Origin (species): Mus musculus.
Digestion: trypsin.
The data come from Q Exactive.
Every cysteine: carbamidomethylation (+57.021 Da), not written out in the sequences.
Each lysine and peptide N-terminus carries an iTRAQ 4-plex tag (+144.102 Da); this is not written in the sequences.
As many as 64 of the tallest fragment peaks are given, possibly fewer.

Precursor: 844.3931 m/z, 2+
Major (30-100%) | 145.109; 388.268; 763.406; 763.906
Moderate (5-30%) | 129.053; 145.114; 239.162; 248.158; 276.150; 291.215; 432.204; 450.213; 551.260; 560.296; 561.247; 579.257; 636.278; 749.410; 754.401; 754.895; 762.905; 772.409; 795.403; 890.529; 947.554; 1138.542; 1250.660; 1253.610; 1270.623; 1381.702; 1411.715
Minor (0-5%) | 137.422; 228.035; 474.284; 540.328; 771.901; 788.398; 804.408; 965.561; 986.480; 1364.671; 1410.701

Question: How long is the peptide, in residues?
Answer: Number of residues: 12.

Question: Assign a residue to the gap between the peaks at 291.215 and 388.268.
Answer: The gap is 97.053, which matches proline (P), residue mass 97.053.

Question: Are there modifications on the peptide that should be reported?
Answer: Yes. Modification(s): oxidation on M9 and phosphorylation on S10.

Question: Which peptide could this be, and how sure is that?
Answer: {"MSSEGPPRM(+15.99)S(+79.97)PK": "99%"}

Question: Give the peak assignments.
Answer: 291.215 = y1 | 388.268 = y2 | 276.150 = b1 | 450.213 = b3 | 579.257 = b4 | 636.278 = b5 | 986.480 = b8 | 432.204 = b3-H2O | 561.247 = b4-H2O | 248.158 = a1 | 551.260 = a4 | 795.403 = precursor-H3PO4^2 | 145.109 = tag ion

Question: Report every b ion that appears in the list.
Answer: b1, b3, b4, b5 and b8.

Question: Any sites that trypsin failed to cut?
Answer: The number of missed sites is 1: after R8.